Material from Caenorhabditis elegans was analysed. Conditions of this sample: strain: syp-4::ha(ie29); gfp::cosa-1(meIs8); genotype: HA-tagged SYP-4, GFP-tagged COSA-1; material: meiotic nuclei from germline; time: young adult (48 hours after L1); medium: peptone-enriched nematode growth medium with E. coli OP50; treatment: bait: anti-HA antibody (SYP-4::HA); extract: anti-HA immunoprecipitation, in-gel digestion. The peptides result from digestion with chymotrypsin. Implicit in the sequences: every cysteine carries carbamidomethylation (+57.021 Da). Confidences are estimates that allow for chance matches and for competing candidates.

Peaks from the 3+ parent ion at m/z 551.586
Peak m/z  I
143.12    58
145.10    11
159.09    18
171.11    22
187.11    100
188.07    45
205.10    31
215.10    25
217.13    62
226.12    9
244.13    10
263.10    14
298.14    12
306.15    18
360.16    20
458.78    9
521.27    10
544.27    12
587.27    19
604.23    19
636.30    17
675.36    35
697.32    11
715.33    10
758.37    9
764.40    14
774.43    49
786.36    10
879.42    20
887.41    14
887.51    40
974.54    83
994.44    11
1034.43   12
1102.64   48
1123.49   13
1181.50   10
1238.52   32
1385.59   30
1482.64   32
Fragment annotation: a2 at 143.12, y10 at 1238.52, y12 at 1482.64, y1 at 205.10, y11 at 1385.59, b2 at 171.11, internal-PFD at 360.16, y7 at 879.42, internal-PFDED at 604.23, imm(W) at 159.09, y2 at 306.15, y5 at 636.30, y6 at 764.40, y9 at 1123.49, y8 at 994.44, y4 at 521.27
Rank 1: AVPFDEDDKDKSTW
Posterior probability: 99%
Other candidates: none found
Chemical formula: C73H105N17O27
Theoretical neutral mass: 1651.7366 Da
Taxon: Caenorhabditis elegans
Order taken from the database: A1-V2, K11-S12